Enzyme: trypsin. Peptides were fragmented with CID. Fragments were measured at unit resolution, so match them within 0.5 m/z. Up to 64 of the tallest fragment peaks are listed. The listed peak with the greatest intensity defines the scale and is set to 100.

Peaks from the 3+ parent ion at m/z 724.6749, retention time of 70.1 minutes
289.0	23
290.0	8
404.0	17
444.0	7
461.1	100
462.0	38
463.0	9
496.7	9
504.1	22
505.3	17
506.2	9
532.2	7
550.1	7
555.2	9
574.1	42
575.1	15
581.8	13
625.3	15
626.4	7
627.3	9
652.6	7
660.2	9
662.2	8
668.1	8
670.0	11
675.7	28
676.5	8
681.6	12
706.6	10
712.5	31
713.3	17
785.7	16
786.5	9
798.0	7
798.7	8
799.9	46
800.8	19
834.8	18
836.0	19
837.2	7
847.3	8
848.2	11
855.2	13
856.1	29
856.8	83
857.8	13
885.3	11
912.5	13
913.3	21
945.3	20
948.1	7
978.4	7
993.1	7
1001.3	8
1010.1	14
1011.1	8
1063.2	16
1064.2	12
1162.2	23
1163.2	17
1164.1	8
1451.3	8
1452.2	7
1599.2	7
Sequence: GILGYTEDDVVSSDFIGDNR
Confidence in the match: very high
Mods: none; Molecular formula: C93H142N24O36; Error: +0.5 ppm; Intensity explained: 61%; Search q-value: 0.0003; Neutral mass: 2171.003 Da; Stretches of unproven order: G1-I2, G4-Y5, T6-D8, D9-V10, N19-R20
Ions assigned: {"y2": 289.0, "y3": 404.0, "y4": 461.1, "y5": 574.1, "y7": 836.0, "y9": 1010.1, "y10++": 555.2, "y12++": 662.2, "y15++": 834.8, "y17++": 945.3, "y18++": 1001.3, "b5": 504.1, "b10": 1063.2, "b10++": 532.2, "b11": 1162.2, "b11++": 581.8, "b12++": 625.3, "b14": 1451.3, "b15++": 799.9, "b16++": 856.8, "b17++": 885.3, "y4-NH3": 444.0, "b16-H2O++": 847.3, "y4 iso1": 462.0, "y5 iso1": 575.1, "y7 iso1": 837.2, "y9 iso1": 1011.1, "b10 iso1": 1064.2, "b11 iso1": 1163.2, "b14 iso1": 1452.2}